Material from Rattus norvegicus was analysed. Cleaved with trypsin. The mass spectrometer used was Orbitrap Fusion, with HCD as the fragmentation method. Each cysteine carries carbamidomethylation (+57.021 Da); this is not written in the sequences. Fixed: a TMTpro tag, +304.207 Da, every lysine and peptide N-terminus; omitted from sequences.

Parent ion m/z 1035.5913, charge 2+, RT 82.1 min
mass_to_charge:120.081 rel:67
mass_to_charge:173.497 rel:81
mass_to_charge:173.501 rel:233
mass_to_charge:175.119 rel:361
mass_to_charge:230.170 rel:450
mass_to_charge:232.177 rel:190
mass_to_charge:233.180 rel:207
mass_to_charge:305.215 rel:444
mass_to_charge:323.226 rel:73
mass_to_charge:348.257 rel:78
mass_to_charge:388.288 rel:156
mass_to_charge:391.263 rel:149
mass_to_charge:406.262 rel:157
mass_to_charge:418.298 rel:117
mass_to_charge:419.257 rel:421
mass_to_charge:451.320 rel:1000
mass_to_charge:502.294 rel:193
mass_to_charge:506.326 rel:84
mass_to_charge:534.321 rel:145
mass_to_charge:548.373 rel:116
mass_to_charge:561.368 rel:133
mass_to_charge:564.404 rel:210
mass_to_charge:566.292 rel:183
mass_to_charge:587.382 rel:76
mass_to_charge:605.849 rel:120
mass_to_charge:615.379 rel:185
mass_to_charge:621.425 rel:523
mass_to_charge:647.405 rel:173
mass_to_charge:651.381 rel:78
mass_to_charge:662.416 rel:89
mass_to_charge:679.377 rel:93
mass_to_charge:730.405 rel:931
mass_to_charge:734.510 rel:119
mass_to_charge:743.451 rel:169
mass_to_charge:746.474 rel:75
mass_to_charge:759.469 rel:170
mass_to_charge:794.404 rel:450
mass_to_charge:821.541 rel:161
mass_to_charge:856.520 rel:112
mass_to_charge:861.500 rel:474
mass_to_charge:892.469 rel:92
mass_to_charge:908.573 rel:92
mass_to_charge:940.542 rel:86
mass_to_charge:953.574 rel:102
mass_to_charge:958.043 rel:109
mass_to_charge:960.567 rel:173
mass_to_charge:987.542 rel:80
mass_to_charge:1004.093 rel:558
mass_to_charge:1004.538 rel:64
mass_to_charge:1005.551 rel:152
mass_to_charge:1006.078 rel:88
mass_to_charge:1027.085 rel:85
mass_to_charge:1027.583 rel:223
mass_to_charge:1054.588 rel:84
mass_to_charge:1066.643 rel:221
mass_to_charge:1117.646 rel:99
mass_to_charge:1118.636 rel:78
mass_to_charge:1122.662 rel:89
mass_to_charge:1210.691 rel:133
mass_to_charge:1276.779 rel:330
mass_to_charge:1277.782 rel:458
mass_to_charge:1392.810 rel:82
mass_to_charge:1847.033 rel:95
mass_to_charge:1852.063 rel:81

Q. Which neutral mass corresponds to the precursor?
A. The m/z less the proton mass (1.00728), all multiplied by 2, is 2069.168 Da.

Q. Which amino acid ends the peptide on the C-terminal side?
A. Lysine, K.

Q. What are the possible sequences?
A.
1. NM(ox)IDPLGTSSLGLK 0.99

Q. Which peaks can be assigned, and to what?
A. {"y1": 451.320, "y2": 564.404, "y3": 621.425, "y4": 734.510, "y5": 821.541, "y6": 908.573, "y8": 1066.643, "y10": 1276.779, "b1": 419.257, "b2": 566.292, "b3": 679.377, "b4": 794.404, "b6": 1004.538, "b2-CH4SO": 502.294, "b3-CH4SO": 615.379, "b4-CH4SO": 730.405, "b6-CH4SO": 940.542, "a1": 391.263, "a3": 651.381, "p-NH3^2+": 1027.085, "tag ion": 305.215, "y10 13C": 1277.782}

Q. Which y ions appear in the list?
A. y1, y2, y3, y4, y5, y6, y8 and y10.

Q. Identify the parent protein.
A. Sodium- and chloride-dependent glycine transporter 2 (Slc6a5, P58295), residues 774 to 787.

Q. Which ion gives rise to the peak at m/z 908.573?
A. What appears at m/z 908.573 is y6, namely the last 6 residues (SSLGLK), charge 1+.